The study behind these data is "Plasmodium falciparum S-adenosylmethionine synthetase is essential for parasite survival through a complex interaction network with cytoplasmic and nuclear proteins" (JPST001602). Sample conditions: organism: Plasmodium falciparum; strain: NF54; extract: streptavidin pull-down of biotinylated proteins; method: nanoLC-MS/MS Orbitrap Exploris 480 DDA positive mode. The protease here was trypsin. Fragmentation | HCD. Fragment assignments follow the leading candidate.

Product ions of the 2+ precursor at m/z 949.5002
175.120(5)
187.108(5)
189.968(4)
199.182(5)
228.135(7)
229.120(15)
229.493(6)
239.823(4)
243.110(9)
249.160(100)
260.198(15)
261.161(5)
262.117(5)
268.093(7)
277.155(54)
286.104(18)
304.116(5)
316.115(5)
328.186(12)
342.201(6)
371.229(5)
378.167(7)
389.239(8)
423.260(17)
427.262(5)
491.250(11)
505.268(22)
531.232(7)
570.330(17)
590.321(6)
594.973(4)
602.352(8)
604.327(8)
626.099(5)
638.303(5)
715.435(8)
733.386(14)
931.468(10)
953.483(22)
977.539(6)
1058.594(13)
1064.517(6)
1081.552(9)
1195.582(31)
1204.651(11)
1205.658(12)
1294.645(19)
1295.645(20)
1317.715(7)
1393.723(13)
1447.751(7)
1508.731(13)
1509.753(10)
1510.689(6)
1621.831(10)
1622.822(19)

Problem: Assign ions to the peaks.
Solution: 260.198 y2 +LK | 423.260 y3 +Y | 570.330 y4 +F | 733.386 y5 +Y | 953.483 y7 +GY | 1081.552 y8 +Q | 1195.582 y9 +N | 1294.645 y10 +V | 1393.723 y11 +V | 1508.731 y12 +D | 1621.831 y13 +L | 277.155 b2 +YI | 505.268 b4 +LD | 604.327 b5 +V | 1064.517 y8-NH3 | 249.160 a2 | 229.120 int. LD | 243.110 int. NQ | 328.186 int. LDV | 342.201 int. ILD | 1295.645 y10 13C | 1622.822 y13 13C

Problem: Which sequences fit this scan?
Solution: YILDVVNQGYYFYLK
How sure: 90%